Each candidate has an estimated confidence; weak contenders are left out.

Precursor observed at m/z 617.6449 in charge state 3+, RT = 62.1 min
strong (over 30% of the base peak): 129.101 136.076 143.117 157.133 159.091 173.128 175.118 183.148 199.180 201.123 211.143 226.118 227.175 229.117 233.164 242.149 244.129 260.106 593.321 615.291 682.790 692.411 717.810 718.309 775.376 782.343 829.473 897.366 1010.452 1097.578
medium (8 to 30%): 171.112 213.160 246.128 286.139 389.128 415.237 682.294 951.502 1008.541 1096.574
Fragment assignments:
136.076  imm Y
175.118  y1+
199.180  a2+
227.175  b2+
286.139  int. GDI
389.128  int. DTGD
615.291  b6+
782.343  y7+
897.366  y8+
1010.452  y9+
Assignment: LLDTGDIIIDGGNSEYR
Match probability: 0.90
Next best: none in contention
PTMs: none; Elemental formula: C79H127N21O30; Explained intensity: 34%; Backbone bonds with an ion: 6 of 16; Protein's organism: Homo sapiens; Measured neutral mass: 1849.913 Da

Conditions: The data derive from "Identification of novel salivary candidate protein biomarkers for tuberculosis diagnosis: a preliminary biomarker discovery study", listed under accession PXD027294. Sample source (organism): Homo sapiens. Salivary proteins methanol/chloroform precipitated, FASP trypsin digestion, C18 desalting; nanoLC C18 (60 min 6-40% acetonitrile gradient) on Q Exactive Orbitrap, top-10 data-dependent acquisition, positive mode. Recorded for this sample: material: saliva. Cleavage enzyme: trypsin. Spectra were acquired by HCD fragmentation; the instrument was Q Exactive.